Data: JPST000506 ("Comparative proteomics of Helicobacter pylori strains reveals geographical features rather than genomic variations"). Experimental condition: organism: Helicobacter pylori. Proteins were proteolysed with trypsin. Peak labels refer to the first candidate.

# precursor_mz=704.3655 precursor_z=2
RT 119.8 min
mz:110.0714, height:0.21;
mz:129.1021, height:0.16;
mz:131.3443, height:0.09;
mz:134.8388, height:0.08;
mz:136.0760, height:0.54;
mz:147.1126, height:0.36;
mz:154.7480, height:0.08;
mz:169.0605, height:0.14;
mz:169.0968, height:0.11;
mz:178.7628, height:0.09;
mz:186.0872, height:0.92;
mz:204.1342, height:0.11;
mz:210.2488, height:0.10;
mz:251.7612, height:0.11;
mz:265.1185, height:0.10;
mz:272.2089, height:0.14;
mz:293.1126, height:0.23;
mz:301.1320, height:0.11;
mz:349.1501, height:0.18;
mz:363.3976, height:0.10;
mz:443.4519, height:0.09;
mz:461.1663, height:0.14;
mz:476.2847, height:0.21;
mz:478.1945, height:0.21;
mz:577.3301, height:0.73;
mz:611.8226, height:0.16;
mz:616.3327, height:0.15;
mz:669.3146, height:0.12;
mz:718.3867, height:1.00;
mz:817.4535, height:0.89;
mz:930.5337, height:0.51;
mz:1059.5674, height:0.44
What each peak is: 147.1126 -> y1 | 476.2847 -> y4 | 718.3867 -> y6 | 817.4535 -> y7 | 930.5337 -> y8 | 1059.5674 -> y9 | 611.8226 -> y10^2+ | 186.0872 -> b2 | 349.1501 -> b3 | 478.1945 -> b4 | 129.1021 -> y1-H2O | 169.0605 -> b2-NH3 | 461.1663 -> b4-NH3 | 265.1185 -> internal YE-CO | 293.1126 -> internal YE | 136.0760 -> immonium Y
Call: ANYELVNQGSK(+57.02)K
Reliability: 0.70
Precursor neutral mass: 1406.716 Da